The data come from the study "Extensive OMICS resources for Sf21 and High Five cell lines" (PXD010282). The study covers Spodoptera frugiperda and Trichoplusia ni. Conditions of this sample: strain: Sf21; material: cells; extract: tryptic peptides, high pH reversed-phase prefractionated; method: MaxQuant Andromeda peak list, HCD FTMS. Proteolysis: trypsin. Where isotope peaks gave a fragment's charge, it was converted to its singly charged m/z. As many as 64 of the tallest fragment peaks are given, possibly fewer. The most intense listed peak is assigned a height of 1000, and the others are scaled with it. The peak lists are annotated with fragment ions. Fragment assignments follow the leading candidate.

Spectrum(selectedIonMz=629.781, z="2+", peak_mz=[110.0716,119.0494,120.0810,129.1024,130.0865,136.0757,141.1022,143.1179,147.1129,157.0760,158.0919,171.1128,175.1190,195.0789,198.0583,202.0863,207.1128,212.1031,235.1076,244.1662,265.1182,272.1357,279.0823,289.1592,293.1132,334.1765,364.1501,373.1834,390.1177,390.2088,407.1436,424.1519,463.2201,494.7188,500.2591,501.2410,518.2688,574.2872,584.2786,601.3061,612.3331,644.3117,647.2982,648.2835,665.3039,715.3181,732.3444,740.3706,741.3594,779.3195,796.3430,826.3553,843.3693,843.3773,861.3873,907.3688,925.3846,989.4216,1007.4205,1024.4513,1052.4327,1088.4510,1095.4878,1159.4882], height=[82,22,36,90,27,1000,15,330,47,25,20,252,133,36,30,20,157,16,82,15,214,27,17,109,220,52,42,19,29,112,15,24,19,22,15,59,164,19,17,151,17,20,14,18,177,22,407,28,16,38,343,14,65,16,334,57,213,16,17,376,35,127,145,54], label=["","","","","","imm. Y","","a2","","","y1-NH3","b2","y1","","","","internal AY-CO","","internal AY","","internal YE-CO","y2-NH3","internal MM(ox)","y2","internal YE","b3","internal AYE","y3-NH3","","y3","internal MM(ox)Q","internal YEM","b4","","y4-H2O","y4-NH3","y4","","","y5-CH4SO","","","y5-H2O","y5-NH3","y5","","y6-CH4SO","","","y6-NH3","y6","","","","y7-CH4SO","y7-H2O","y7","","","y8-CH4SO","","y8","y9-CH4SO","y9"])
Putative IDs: {"VAYEMM(ox)QTNR": "99%"}
Mods: oxidation on M6 | Monoisotopic mass: 1257.5482 Da | Matched intensity: 87% | Cleavages seen: 9 of 9 | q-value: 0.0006